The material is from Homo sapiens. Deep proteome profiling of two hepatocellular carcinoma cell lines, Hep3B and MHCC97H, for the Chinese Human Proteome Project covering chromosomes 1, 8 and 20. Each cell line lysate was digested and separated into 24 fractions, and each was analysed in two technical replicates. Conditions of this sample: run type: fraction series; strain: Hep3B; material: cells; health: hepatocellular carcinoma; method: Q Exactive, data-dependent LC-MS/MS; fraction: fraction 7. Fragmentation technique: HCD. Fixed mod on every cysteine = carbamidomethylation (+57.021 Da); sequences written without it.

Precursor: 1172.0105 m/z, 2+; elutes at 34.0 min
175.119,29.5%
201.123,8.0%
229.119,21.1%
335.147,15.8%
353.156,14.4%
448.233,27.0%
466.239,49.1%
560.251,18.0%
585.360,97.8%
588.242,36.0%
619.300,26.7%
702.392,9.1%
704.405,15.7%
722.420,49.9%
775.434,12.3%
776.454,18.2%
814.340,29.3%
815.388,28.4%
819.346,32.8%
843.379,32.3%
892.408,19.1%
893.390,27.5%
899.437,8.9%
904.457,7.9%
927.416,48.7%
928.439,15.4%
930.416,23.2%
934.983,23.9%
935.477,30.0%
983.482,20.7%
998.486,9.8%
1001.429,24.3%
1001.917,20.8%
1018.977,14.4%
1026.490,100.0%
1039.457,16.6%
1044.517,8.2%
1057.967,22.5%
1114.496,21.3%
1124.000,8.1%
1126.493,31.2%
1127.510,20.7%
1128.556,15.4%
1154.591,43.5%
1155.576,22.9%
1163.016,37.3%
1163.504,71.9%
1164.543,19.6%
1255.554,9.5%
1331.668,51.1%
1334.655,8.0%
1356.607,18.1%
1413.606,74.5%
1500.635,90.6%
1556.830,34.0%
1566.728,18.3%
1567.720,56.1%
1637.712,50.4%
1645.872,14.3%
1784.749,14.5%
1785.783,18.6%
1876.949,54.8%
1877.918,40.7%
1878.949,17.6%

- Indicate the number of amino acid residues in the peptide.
  It has 21 residues.

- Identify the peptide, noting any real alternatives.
  DLLGCFHSGTESFSGEGCQVR - very strong

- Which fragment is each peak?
  175.119: y1; 201.123: a2; 229.119: b2; 619.300: y5; 815.388: a7; 819.346: y15^2+; 843.379: b7; 892.408: y8; 930.416: b8; 1001.429: y18^2+; 1039.457: y9; 1057.967: y19^2+; 1114.496: y20^2+; 1126.493: y10; 1163.016: p-H2O^2+; 1163.504: p-NH3^2+; 1255.554: y11; 1356.607: y12; 1413.606: y13; 1500.635: y14; 1637.712: y15; 1784.749: y16

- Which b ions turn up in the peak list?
  b2, b7 and b8.